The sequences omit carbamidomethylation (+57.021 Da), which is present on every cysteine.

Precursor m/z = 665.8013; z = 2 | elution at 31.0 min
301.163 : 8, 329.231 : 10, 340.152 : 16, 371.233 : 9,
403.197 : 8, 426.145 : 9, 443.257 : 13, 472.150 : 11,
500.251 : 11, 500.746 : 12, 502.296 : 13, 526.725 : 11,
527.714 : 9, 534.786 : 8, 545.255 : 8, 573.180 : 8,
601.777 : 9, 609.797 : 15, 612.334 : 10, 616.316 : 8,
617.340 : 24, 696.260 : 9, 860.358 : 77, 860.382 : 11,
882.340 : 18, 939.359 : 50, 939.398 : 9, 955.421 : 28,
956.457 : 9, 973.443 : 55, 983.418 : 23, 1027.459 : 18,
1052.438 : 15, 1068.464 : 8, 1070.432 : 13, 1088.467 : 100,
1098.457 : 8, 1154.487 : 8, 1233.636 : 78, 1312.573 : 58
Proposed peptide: ELDLY[Phospho]DNQIK
Chance of being right: 0.90
Modifications: phosphorylation on Y5; Monoisotopic mass: 1329.5854 Da; Error: +2.0 ppm; Intensity explained: 39%; Precursor neutral mass: 1329.588 Da
Peaks accounted for: b(3)-H2O+ = 340.152, y(3)-NH3+ = 371.233, DLY[Phospho] internal = 472.150, y(4)+ = 502.296, b(5)-H2O+ = 696.260, y(6)+ = 860.358, y(7)-H2O+ = 955.421, y(7)+ = 973.443, y(8)+ = 1088.467

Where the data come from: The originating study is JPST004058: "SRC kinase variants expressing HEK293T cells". Species of origin: Homo sapiens. The sample: strain: HEK293T; material: cell lysate; extract: TiO2 phosphopeptide enrichment. The proteins had been digested by trypsin.